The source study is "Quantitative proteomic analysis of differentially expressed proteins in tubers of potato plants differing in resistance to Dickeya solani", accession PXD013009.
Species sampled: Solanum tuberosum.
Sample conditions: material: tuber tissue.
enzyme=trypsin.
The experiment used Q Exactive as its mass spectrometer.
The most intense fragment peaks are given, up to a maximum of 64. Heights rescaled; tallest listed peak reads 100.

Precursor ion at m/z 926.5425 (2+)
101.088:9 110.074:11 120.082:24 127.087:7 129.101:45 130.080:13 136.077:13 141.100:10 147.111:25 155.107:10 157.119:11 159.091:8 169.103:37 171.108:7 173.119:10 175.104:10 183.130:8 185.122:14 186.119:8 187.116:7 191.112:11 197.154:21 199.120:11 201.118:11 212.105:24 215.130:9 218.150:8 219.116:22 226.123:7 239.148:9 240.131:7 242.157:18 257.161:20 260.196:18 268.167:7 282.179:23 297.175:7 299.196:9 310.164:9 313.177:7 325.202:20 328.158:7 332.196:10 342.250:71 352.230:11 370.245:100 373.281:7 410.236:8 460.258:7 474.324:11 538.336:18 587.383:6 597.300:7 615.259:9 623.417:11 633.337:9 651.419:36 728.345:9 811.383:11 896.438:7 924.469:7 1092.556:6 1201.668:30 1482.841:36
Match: KGAIPALPTESEALTLLK - almost certain
Modifications: none | Error: -0.7 ppm | Bonds covered: 9 of 17 | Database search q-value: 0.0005 | Order not fixed by the main ion series: K1-A3, P5-A6, P8-A13
Fragment annotation: 129.101 y1-18 | 147.111 y1 | 239.148 b3-18 | 240.131 b3-17 | 257.161 b3 | 260.196 y2 | 282.179 int AIP | 342.250 a4 | 370.245 b4 | 373.281 y3 | 474.324 y4 | 538.336 b6 | 615.259 int PTESEA | 633.337 b13(2+) | 651.419 b7 | 1201.668 y11 | 1482.841 y14